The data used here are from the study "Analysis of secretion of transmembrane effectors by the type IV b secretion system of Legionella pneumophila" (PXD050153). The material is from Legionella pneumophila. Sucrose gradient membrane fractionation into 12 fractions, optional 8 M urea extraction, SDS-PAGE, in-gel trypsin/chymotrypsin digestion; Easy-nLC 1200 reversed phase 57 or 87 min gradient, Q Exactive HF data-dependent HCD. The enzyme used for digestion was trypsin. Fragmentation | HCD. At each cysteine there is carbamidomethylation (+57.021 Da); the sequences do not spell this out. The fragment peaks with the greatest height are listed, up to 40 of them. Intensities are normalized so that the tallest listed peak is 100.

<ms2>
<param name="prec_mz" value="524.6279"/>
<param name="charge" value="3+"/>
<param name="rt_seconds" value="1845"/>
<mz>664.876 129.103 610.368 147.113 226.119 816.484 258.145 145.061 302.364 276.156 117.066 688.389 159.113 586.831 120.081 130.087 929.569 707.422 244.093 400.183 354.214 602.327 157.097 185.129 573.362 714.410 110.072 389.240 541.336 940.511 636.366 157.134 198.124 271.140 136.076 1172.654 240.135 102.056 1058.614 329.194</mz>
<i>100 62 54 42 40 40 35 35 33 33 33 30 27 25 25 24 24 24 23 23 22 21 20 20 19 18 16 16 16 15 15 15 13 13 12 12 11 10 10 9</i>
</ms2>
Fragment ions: 147.113 [y1+ +K], 276.156 [y2+ +E], 389.240 [y3+ +I], 573.362 [y5+ +AL], 688.389 [y6+ +D], 816.484 [y7+ +K], 929.569 [y8+ +I], 1058.614 [y9+ +E], 1172.654 [y10+ +N], 586.831 [y10++], 636.366 [y11++ +V], 664.876 [y12++ +G], 714.410 [y13++ +V], 145.061 [b2+ +GS], 129.103 [y1-H2O+], 130.087 [y1-NH3+], 258.145 [y2-H2O+], 226.119 [b3-H2O+], 117.066 [a2+], 157.097 [internal VG], 157.134 [internal AL-CO], 185.129 [internal AL], 244.093 [internal NE], 271.140 [internal GVN], 400.183 [internal GVNE], 102.056 [Imm-E]
Best match: GSVGVNEIKDALIEK
Estimated probability: 0.99
Mods: none; Calculated monoisotopic mass: 1570.8566 Da; Matched intensity: 71%; Bonds covered: 12 of 14; From protein: Large ribosomal subunit protein bL9 (rplI, Q5ZV51); Residues: 91-105; Measured neutral mass: 1570.862 Da